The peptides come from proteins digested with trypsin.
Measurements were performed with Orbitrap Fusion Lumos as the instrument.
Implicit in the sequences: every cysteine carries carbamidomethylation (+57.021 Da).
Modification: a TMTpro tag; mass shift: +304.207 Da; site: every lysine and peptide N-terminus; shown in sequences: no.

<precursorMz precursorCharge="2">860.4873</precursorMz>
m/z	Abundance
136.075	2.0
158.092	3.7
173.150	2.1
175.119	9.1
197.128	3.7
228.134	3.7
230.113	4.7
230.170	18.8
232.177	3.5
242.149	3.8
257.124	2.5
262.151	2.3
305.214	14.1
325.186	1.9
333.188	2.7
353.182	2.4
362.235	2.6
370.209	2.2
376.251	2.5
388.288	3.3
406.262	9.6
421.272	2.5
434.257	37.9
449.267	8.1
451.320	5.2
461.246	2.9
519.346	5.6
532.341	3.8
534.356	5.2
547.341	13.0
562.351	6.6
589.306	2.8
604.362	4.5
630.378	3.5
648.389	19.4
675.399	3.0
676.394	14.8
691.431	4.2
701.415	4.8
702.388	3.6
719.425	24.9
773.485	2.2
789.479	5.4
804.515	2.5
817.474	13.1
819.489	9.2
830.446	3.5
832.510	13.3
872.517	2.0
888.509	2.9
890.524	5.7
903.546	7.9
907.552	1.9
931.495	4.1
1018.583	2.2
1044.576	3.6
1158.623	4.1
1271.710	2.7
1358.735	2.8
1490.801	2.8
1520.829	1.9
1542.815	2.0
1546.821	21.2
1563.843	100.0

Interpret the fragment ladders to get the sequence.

Charge 2+ and m/z 860.4873 put the neutral mass of the precursor at 1718.960 Da.

y series, C-terminal end first, starting from the mass of water plus a proton (19.018):
y1 175.119: +156.101 = R
y2 262.151: +87.032 = S
y3 333.188: +71.037 = A
y4 461.246: +128.058 = Q
y5 589.306: +128.060 = Q
y6 702.388: +113.082 = L/I
y7 830.446: +128.058 = Q
y8 931.495: +101.049 = T
y9 1044.576: +113.081 = L/I
y10 1158.623: +114.047 = N
y11 1271.710: +113.087 = L/I
y12 1358.735: +87.025 = S
How far from the last y ion to MH+? 361.23 = G with the terminal +304.21

b ladder, starting at 1.007 for a proton, read from the N-terminus:
b1 362.235: +361.228 = G with the terminal +304.21
b2 449.267: +87.032 = S
b3 562.351: +113.084 = L/I
b4 676.394: +114.043 = N
b5 789.479: +113.085 = L/I
b6 890.524: +101.045 = T
b7 1018.583: +128.059 = Q

Answer: the peptide is GSLNLTQLQQASR, with calculated mass 1718.960 Da. Note that the steps do not separate L from I.

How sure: firm, 99%
Explained peaks:
b4 676.394
whole tag 305.214
y1 175.119
b2 449.267
b3 562.351
b6 890.524
b5 789.479
a3 534.356
y8 931.495
y10 1158.623
y1-NH3 158.092
y6 702.388
y9 1044.576
y7 830.446
y4 461.246
y12 1358.735
y5 589.306
y11 1271.710
y3 333.188
b1 362.235
a2 421.272
y2 262.151
internal QLQ 370.209
b7 1018.583
b6-H2O 872.517